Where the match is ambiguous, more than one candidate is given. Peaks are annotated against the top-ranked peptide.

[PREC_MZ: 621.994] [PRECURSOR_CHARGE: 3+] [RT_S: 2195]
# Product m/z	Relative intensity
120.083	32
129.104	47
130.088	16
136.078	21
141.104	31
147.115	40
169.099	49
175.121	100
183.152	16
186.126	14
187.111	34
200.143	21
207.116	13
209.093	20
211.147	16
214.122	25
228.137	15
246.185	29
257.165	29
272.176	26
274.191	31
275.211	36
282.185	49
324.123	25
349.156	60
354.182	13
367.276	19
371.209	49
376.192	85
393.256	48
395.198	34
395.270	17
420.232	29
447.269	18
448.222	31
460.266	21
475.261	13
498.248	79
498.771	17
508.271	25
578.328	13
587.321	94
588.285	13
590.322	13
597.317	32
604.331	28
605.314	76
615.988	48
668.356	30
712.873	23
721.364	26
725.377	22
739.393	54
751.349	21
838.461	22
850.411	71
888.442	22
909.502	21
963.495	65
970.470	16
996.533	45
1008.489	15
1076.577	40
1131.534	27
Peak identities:
| m/z | ion |
|---|---|
| 175.121 | y1 |
| 209.093 | b2-17 |
| 257.165 | y2-17 |
| 274.191 | y2 |
| 324.123 | b3-17 |
| 498.771 | y10^2 |
| 597.317 | y5 |
| 615.988 | precursor-18^3 |
| 668.356 | y6 |
| 712.873 | y14^2 |
| 739.393 | y7 |
| 751.349 | b7-18 |
| 838.461 | y8 |
| 850.411 | b8-18 |
| 909.502 | y9 |
| 996.533 | y10 |
| 1008.489 | b10-18 |
Interpretation: QPDVTNNVSAVAAHGEVR
Confidence: high
PTMs: none
Chemical formula: C77H126N26O28
Backbone bonds with an ion: 9 of 17
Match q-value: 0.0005
Neutral mass: 1862.960 Da
Order not fixed by the main ion series: Q1-V4, T5-V8, H14-E16
Apparently also in the isolation window: APLIEMEADKK, 2+, precursor 622.84. Ions: y1 147.115, b2 169.099, y2 275.211, b3 282.185, b4 395.270, y5 590.322, y6 721.364, y8 963.495, b9 970.470, y9 1076.577

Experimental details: Conditions of this sample: material: bacterial cells; medium: meat simulation medium; time: exponential growth phase. The proteins had been digested by trypsin. For these measurements the instrument was Q Exactive HF-X and fragmentation was done by HCD.